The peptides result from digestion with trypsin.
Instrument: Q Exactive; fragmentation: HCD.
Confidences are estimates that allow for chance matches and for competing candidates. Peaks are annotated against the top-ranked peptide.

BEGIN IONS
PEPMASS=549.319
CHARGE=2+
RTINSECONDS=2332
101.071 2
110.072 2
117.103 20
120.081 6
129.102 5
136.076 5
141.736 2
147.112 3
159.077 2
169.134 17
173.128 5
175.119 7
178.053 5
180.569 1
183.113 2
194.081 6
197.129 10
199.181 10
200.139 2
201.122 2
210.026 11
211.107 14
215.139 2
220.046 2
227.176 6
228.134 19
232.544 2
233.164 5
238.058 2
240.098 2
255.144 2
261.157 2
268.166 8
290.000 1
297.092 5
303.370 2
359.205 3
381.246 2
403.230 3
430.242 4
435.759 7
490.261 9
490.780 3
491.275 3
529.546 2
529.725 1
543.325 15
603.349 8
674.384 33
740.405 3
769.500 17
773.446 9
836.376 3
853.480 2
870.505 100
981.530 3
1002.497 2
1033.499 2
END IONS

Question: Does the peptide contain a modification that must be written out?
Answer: No, nothing to report.

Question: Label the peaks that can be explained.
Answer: {"175.119": "y1 +R", "403.230": "y3 +VE", "490.261": "y4 +S", "603.349": "y5 +I", "674.384": "y6 +A", "773.446": "y7 +V", "870.505": "y8 +P", "435.759": "y8 2+", "228.134": "b2 +VQ", "853.480": "y8-NH3", "981.530": "y9-NH3", "490.780": "y9-H2O 2+", "491.275": "y9-NH3 2+", "211.107": "b2-NH3", "200.139": "a2", "169.134": "int. PV-CO", "173.128": "int. IS-CO", "183.113": "int. IS-H2O", "197.129": "int. PV", "201.122": "int. IS", "268.166": "int. PVA", "101.071": "immonium Q"}

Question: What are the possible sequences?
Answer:
1. VQPVAISVER, probability 99%

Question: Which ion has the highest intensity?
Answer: Ion y8 is the peak at m/z 870.505: the last 8 residues (PVAISVER), charge 1+.

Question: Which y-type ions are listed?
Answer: y1, y3, y4, y5, y6, y7 and y8.

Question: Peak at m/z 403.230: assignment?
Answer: m/z 403.230 is y3: the last 3 residues (VER), charge 1+.

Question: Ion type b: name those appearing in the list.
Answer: b2.